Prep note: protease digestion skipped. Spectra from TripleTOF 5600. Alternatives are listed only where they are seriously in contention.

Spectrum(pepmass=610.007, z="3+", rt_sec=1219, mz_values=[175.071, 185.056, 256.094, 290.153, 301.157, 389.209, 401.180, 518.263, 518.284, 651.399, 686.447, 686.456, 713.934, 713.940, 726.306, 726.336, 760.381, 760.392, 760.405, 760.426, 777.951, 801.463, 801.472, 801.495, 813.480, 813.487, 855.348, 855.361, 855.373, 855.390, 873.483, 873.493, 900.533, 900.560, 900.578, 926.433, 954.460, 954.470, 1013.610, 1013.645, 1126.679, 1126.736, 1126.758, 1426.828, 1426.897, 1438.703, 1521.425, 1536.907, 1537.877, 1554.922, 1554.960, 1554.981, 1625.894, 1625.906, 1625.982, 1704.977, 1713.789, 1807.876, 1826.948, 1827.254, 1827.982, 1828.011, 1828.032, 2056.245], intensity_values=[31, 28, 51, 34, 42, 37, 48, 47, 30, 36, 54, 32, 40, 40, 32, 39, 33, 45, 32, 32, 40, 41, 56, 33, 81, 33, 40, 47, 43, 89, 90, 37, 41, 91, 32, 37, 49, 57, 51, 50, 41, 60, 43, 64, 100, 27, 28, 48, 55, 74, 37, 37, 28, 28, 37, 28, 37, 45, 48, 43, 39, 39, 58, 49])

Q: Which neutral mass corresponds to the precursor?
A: 1826.999 Da, where the mass equals 3 times (m/z − 1.00728).

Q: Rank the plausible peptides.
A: DSAQNSVIIVDKNGRLV (firm, 99%)

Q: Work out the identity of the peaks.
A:
ion	m/z
y15^2	813.480
y14	1554.922
y13	1426.828
y14-NH3	1537.877
y6	686.447
y9	1013.610
b3-H2O	256.094
int SAQN	401.180
y14-H2O	1536.907
int NSV	301.157
y10	1126.679
y8	900.533
y7	801.463
y14^2	777.951
y13^2	713.934
p	1828.011
a2	175.071
y15	1625.906
b2-H2O	185.056

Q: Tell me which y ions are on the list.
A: y6, y7, y8, y9, y10, y13, y14 and y15.

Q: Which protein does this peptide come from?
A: Transferrin receptor protein 1 (TFRC, P02786), residues 194 to 210.

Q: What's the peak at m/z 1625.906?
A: mz=1625.906; ion=y15; description=the last 15 residues (AQNSVIIVDKNGRLV), charge 1+